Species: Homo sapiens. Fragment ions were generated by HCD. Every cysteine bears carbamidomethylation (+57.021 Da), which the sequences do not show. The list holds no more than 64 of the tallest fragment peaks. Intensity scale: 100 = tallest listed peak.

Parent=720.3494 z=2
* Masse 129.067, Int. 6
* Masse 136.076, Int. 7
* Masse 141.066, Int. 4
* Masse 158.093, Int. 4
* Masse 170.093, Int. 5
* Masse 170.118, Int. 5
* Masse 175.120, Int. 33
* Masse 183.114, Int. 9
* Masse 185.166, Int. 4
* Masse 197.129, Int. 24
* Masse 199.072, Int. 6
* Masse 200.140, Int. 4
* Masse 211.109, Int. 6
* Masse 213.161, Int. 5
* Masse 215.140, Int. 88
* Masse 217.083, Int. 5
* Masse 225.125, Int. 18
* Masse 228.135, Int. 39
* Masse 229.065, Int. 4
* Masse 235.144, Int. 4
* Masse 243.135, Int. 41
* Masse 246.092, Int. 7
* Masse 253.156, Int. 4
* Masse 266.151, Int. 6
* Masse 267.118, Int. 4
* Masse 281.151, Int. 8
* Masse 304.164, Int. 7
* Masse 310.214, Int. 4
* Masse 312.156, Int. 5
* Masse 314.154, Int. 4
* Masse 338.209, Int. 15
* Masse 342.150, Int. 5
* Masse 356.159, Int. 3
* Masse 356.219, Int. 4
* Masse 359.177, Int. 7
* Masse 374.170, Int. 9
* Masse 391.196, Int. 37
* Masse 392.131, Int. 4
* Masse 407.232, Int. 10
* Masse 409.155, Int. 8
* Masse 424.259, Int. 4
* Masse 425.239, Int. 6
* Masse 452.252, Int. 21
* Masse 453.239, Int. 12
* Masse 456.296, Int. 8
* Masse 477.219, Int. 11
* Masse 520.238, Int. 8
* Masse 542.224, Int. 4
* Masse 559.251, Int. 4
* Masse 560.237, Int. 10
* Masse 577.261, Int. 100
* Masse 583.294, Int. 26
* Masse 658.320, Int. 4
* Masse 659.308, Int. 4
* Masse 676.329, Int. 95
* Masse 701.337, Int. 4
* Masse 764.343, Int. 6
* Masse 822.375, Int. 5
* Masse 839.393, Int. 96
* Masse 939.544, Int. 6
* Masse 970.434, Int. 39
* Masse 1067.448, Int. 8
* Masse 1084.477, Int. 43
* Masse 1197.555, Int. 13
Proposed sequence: ELLNMYVGESER
Confidence in the match: 99%
Modified residues: none
Calculated monoisotopic mass: 1438.6762 Da
Share of listed intensity explained: 81%
Backbone bonds with an ion: 10 of 11
Protein match: Nuclear valosin-containing protein-like (NVL, O15381)
Measured neutral mass: 1438.684 Da
Labelled peaks:
- 577.26: y5
- 839.39: y7
- 676.33: y6
- 215.14: a2
- 1084.48: y9
- 243.14: b2
- 228.14: int. LN
- 970.43: y8
- 391.20: y3
- 175.12: y1
- 583.29: b5-18
- 452.25: b4-18
- 225.13: b2-18
- 338.21: b3-18
- 1197.56: y10
- 453.24: b4-17
- 560.24: y5-17
- 374.17: y3-17
- 520.24: y4
- 1067.45: y9-17
- 409.16: int. NMY
- 359.18: int. LNM
- 246.09: int. NM
- 304.16: y2
- 136.08: Imm-Y
- 199.07: int. ES-18
- 217.08: int. ES
- 559.25: y5-18
- 659.31: y6-17
- 158.09: y1-17
- 658.32: y6-18
- 200.14: int. LN-28
- 356.22: b3